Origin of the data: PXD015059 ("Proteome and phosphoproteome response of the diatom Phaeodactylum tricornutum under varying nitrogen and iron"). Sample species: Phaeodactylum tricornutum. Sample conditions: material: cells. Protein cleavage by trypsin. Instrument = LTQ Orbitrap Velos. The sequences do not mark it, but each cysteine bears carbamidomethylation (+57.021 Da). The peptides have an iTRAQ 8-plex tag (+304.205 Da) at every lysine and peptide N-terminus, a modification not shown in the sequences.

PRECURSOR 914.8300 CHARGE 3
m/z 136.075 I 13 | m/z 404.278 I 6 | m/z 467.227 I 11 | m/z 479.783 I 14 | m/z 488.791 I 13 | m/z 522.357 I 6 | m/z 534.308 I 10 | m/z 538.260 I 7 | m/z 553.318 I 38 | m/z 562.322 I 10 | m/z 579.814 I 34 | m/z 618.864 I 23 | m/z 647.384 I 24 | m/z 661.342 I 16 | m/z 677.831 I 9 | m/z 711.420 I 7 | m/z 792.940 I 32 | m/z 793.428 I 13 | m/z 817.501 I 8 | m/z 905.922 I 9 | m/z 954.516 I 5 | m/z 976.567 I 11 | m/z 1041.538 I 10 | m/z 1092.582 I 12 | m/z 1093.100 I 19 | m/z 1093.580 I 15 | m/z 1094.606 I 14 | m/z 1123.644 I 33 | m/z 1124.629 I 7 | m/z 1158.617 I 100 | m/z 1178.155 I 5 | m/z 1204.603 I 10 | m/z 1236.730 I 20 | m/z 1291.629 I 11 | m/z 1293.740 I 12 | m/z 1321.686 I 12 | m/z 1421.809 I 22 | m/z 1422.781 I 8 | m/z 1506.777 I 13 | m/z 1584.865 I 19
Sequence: VLGGPFTFLGQYPDEGIILM(+15.99)VR
Confidence: probable, 90%
Elemental formula: C121[13C]7H200N29[15N]O34S | Calculated mass: 2741.4769 Da | Cleavages seen: 10 of 21 | Protein's organism: Phaeodactylum tricornutum
Fragment matches:
- Y immonium, 136.075
- b1, 404.278
- y4, 534.308
- y10++, 579.814
- y5, 647.384
- y11++, 661.342
- y7, 817.501
- b7, 976.567
- b8, 1123.644
- y10, 1158.617
- b9, 1236.730
- b10, 1293.740
- y11, 1321.686
- b11, 1421.809
- y13, 1506.777
- b12, 1584.865